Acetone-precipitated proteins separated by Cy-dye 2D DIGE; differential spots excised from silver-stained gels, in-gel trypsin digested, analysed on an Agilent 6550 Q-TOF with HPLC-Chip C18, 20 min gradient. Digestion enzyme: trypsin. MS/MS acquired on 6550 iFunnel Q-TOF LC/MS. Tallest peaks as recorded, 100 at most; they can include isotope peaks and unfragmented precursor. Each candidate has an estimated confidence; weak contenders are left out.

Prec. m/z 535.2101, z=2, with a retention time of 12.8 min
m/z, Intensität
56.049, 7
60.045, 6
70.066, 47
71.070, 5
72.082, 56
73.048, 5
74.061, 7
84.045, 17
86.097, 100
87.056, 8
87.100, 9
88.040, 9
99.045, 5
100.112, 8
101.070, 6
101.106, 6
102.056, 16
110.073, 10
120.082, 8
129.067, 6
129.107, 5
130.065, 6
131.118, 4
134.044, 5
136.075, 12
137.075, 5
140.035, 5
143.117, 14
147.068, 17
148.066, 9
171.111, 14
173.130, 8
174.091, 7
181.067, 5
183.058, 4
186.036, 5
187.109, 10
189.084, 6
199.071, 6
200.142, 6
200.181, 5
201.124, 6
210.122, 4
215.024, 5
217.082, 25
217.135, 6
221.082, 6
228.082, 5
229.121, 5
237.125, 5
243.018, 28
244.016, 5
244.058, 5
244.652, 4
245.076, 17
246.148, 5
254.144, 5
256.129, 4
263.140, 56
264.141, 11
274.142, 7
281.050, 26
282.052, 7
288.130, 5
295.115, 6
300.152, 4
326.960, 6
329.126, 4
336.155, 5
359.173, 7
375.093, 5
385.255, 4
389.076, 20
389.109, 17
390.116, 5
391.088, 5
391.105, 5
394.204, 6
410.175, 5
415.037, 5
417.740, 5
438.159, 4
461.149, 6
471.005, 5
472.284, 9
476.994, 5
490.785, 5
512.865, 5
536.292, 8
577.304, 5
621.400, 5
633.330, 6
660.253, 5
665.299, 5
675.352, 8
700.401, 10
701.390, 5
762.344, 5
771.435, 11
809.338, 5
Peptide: DEDTQAM(ox)PF
P(correct): 40%
Fragment assignments:
  70.07 immonium P
  71.07 immonium P iso1
  74.06 immonium T
  84.05 immonium E-H2O
  88.04 a(1)
  101.07 immonium Q
  102.06 immonium E
  120.08 immonium F
  217.08 a(2)
  245.08 b(2)
  263.14 y(2)
  264.14 y(2) iso1
  410.18 y(3)
  461.15 b(4)
  660.25 b(6)